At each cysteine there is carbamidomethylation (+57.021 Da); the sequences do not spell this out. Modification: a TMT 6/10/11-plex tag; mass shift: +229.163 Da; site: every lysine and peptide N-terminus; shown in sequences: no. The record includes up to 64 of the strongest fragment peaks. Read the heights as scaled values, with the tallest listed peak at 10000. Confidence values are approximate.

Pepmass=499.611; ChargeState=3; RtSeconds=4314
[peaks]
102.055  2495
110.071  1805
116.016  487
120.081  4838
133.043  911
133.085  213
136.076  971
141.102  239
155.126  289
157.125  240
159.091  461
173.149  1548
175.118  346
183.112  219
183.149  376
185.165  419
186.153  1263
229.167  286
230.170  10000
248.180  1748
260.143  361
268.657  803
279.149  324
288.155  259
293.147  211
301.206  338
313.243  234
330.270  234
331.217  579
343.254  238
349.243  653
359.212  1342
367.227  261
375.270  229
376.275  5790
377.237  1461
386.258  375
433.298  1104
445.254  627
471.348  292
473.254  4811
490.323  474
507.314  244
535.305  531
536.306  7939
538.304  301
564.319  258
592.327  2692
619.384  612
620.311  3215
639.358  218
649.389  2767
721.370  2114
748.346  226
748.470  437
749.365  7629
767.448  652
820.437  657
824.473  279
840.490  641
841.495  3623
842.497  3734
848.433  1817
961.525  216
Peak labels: 230.170 (tag ion); 536.306 (y2); 749.365 (b4); 376.275 (y1); 120.081 (Imm-F); 473.254 (b2); 649.389 (y3); 592.327 (a3); 102.055 (Imm-E); 721.370 (a4); 848.433 (b5); 359.212 (b1); 133.043 (Imm-C(cam)); 268.657 (y2++); 820.437 (a5); 331.217 (a1); 260.143 (y2-NH3++); 961.525 (b6)
Likeliest peptide: ENFEVLCK [99%]
Modified residues: only the fixed ones; Molecular formula: C61[13C]8H111N13[15N]2O19S; Explained intensity: 64%; Bond coverage: 6 of 7; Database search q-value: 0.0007; Protein's organism: Bos taurus; Precursor neutral mass: 1495.811 Da; Order not shown by the fragments: F3-E4

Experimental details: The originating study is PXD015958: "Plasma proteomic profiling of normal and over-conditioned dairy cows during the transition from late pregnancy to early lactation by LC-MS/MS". The material is from Bos taurus. The sample was digested using trypsin. Measured on Q Exactive Plus.